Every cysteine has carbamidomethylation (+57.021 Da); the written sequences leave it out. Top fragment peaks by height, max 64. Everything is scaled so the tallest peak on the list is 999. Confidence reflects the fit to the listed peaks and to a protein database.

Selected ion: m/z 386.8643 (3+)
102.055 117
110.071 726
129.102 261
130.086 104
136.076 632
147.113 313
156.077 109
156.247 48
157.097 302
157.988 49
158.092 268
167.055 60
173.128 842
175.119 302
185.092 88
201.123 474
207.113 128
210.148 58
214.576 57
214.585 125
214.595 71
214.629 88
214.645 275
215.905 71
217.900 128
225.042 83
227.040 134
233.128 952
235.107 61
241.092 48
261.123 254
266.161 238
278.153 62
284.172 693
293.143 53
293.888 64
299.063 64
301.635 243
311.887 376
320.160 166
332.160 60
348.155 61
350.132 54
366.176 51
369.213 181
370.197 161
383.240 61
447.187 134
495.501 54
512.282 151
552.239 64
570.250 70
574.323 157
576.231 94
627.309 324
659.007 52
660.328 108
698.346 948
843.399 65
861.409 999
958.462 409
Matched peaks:
  147.113 y1 +K
  284.172 y2 +H
  383.240 y3 +V
  512.282 y4 +E
  627.309 y5 +D
  698.346 y6 +A
  861.409 y7 +Y
  958.462 y8 +P
  320.160 y8^3
  201.123 b2 +IS
  129.102 y1-18
  130.086 y1-17
  266.161 y2-18
  843.399 y7-18
  173.128 a2
  157.097 int. SP-28
  185.092 int. SP
  207.113 int. YA-28
  233.128 int. PY-28
  235.107 int. YA
  261.123 int. PY
  332.160 int. PYA
  348.155 int. SPY
  350.132 int. YAD
  366.176 int. EVH
  447.187 int. PYAD
  576.231 int. PYADE
  102.055 immonium E
  110.071 immonium H
  136.076 immonium Y
Assignment: ISPYADEVHK
P(correct): 70%
Alternatives: LSPYADEVHK (prob. 30%)
The I/L forms fit the peaks equally well.
Precursor neutral mass: 1157.571 Da

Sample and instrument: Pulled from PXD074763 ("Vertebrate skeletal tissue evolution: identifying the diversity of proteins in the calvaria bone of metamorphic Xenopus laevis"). Source organism: Xenopus laevis. Recorded for this sample: material: calvaria bone (frontoparietal); time: stage NF60 (metamorphic tadpole). The digest was prepared with trypsin. Tandem mass spectra were obtained on Q Exactive HF-X. The software merged each recognised isotope cluster into one peak at charge 1.